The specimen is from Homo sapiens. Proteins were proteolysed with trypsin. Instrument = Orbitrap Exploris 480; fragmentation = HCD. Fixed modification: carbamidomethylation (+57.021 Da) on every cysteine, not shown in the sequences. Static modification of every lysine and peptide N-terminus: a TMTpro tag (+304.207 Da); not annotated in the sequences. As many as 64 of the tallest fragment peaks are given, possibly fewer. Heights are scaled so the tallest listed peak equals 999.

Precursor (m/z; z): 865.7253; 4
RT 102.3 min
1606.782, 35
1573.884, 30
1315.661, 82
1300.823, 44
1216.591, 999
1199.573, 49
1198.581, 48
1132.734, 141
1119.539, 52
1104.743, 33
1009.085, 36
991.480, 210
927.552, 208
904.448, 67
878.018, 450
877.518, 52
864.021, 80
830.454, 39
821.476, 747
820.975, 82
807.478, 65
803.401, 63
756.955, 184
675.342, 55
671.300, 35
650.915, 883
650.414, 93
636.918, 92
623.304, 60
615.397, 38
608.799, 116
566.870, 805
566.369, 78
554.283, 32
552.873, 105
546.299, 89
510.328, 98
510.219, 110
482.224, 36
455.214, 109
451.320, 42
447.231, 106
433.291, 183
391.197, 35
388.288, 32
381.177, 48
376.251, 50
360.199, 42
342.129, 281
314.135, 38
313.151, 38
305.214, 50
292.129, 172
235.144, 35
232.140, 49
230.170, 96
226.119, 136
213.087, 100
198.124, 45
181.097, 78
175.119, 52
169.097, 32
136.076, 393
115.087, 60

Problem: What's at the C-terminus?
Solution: Arginine [R].

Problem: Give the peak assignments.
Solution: Y immonium = 136.076, internal-PA = 169.097, y1 = 175.119, internal-PQ-CO = 198.124, internal-PD = 213.087, internal-PQ = 226.119, y2 = 232.140, internal-YQ = 292.129, whole tag = 305.214, internal-PQS = 313.151, internal-PDE = 342.129, y4 = 360.199, b1 = 376.251, internal-PAPD = 381.177, internal-VYQ = 391.197, b3++ = 433.291, y5 = 447.231, internal-PDEL = 455.214, internal-PAPDE = 510.219, b5++ = 510.328, y6 = 546.299, internal-PDELV = 554.283, b6++ = 566.870, y12++ = 608.799, b7++ = 615.397, internal-PAPDEL = 623.304, b8++ = 650.915, internal-PQSTQE = 671.300, y7 = 675.342, b10++ = 756.955, y8 = 803.401, b11++ = 821.476, b12++ = 878.018, y9 = 904.448, b13++ = 927.552, y10 = 991.480, b14++ = 1009.085, a6 = 1104.743, y11 = 1119.539, b6 = 1132.734, y12-H2O = 1198.581, y12-NH3 = 1199.573, y12 = 1216.591, b8 = 1300.823, y13 = 1315.661, y15 = 1606.782

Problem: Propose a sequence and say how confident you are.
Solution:
#1 AGKPGLPAPDELVYQVPQSTQEVSGAGR - almost certain

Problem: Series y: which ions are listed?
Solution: y1, y2, y4, y5, y6, y7, y8, y9, y10, y11, y12, y13 and y15.

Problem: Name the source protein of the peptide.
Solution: Discoidin, CUB and LCCL domain-containing protein 2 (DCBLD2, Q96PD2), residues 737 to 764.

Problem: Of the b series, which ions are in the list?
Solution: b1, b3, b5, b6, b7, b8, b10, b11, b12, b13 and b14.

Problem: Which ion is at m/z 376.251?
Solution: The ion b1 accounts for m/z 376.251: the first residue (A), charge 1+.